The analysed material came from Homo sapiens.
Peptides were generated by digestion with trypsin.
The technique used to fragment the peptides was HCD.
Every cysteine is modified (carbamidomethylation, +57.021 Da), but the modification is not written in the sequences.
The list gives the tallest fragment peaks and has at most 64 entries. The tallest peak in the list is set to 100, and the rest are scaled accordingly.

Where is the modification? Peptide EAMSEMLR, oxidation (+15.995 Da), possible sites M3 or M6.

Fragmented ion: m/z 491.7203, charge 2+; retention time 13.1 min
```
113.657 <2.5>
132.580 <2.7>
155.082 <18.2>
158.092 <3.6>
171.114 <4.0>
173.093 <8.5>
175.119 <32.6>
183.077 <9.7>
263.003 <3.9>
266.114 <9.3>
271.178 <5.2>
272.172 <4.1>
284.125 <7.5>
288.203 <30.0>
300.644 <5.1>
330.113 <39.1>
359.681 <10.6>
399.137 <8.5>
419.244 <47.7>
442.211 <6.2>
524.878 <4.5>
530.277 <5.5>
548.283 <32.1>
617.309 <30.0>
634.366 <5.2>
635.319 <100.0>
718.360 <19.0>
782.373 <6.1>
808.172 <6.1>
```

EAM(ox)SEMLR, modified at M3. Checked against y3 at 419.244, y4 at 548.283 and y5 at 635.319: M3 fits, no fit for M6.

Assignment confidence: 0.99
Fragment matches: y1-NH3 = 158.09, a2 = 173.09, y1 = 175.12, b2-H2O = 183.08, y2-NH3 = 271.18, b3-CH4SO = 284.13, y2 = 288.20, b3-H2O = 330.11, y3 = 419.24, y4-H2O = 530.28, y4 = 548.28, y5-H2O = 617.31, y5 = 635.32, y6-CH4SO = 718.36